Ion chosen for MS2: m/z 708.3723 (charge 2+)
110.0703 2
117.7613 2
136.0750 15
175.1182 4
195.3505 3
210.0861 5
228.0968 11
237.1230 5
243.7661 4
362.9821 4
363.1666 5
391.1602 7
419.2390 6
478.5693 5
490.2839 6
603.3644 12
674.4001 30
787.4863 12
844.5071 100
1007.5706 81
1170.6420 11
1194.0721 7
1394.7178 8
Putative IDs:
  GSTYYGIALALMR - 99%
PTMs: none; Chemical formula: C64H102N16O18S; Calculated monoisotopic mass: 1414.7279 Da; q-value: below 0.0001; Source protein: L-lactate dehydrogenase 2 (ldh2, P65258); Location: 229-241; Protein's organism: Staphylococcus aureus; Precursor neutral mass: 1414.730 Da
Annotation: 175.1182 y1 | 419.2390 y3 | 490.2839 y4 | 603.3644 y5 | 674.4001 y6 | 787.4863 y7 | 844.5071 y8 | 1007.5706 y9 | 1170.6420 y10 | 228.0968 b3-H2O | 391.1602 b4-H2O | 136.0750 immonium Y

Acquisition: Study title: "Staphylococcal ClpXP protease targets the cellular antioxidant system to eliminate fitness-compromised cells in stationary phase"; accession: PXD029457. organism=Staphylococcus aureus. Proteolysis was carried out with trypsin. Mass spectrometer: Orbitrap Fusion Lumos.